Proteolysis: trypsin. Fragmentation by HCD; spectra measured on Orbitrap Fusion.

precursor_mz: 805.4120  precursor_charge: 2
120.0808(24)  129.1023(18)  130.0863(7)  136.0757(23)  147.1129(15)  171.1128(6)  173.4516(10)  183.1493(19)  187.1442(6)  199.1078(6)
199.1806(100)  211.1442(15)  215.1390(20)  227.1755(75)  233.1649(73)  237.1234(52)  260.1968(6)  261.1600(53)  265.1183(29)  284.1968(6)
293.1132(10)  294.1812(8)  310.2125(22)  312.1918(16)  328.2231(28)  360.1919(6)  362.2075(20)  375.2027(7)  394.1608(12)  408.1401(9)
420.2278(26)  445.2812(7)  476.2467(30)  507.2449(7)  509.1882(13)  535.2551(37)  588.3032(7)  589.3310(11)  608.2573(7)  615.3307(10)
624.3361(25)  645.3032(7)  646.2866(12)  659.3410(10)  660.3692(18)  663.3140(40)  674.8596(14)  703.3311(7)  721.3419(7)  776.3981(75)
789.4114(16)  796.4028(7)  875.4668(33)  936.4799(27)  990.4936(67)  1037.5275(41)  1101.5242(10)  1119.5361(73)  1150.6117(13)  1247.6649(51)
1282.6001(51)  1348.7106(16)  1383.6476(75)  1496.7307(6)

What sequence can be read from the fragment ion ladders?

Precursor m/z = 805.4120, charge = 2+, neutral mass = 1608.809 Da.

For the y series, read from the C-terminus and start from water plus a proton (19.018):
y1 147.1129: +128.0951 = K
y2 260.1968: +113.0839 = L/I
y3 420.2278: +160.0310 = C(+57.02)
y4 535.2551: +115.0273 = D
y5 663.3140: +128.0589 = Q
y6 776.3981: +113.0841 = L/I
y7 875.4668: +99.0687 = V
y8 990.4936: +115.0268 = D
y9 1119.5361: +129.0425 = E
y10 1282.6001: +163.0640 = Y
y11 1383.6476: +101.0475 = T
y12 1496.7307: +113.0831 = L/I
From the final y ion to the whole peptide (MH+): 113.09 = L/I

b ions in order from the N-terminus, measured from a proton (1.007):
b2 227.1755: +226.1682 = a mass that would fit L/I + L/I
b3 328.2231: +101.0476 = T

This spectrum was matched to ILTYEDVLQDC[Carbamidomethyl]LK, which has a computed mass of 1608.807 Da. The mass differences alone cannot distinguish L from I.

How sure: 99%
Matched peaks:
- y1-H2O, 129.1023
- y1-NH3, 130.0863
- imm Y, 136.0757
- y1, 147.1129
- internal LT-CO, 187.1442
- a2, 199.1806
- internal LT, 215.1390
- b2, 227.1755
- internal TY-CO, 237.1234
- y2, 260.1968
- internal TY, 265.1183
- internal YE, 293.1132
- b3-H2O, 310.2125
- b3, 328.2231
- internal TYE, 394.1608
- internal YED, 408.1401
- y3, 420.2278
- internal LTYE, 507.2449
- internal TYED, 509.1882
- y4, 535.2551
- y5-H2O, 645.3032
- y5-NH3, 646.2866
- y5, 663.3140
- y6, 776.3981
- p-H2O^2+, 796.4028
- y7, 875.4668
- y8, 990.4936
- y9-H2O, 1101.5242
- y9, 1119.5361
- y10, 1282.6001
- y11, 1383.6476
- y12, 1496.7307
Probable second peptide in the scan: FITPLTFEAISQNK/2 at m/z 804.94, with b2 261.1600, b3 362.2075, y4 476.2467, y5 589.3310, y6 660.3692, y7 789.4114, y8 936.4799, y9 1037.5275, y10 1150.6117, y11 1247.6649, b12 1348.7106